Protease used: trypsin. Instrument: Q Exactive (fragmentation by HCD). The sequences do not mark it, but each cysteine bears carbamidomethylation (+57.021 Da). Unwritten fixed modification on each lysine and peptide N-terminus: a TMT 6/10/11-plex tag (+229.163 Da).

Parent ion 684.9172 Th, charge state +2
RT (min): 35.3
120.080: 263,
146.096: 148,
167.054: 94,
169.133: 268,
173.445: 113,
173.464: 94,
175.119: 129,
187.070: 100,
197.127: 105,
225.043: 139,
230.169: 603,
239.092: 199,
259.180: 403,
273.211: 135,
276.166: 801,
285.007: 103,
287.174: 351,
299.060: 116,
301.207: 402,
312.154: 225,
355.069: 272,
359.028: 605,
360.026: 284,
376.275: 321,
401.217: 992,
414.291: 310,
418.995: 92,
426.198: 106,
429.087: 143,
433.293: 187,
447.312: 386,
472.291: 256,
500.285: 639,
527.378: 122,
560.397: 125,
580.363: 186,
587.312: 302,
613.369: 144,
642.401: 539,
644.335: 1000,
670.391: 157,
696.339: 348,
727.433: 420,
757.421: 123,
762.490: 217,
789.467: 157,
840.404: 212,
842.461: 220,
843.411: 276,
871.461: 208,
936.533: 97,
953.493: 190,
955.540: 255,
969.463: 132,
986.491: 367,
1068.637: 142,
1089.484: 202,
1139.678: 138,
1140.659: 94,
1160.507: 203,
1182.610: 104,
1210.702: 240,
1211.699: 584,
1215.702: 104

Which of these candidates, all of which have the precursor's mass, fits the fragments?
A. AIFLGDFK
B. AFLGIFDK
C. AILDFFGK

Pick C, AILDFFGK.

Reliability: 99%
Annotated peaks: y1 376.275 | y2 433.293 | y3 580.363 | y4 727.433 | y5 842.461 | y6 955.540 | y7 1068.637 | b1 301.207 | b2 414.291 | b3 527.378 | b4 642.401 | b5 789.467 | b6 936.533 | a1 273.211 | Imm-F 120.080 | intact tag 230.169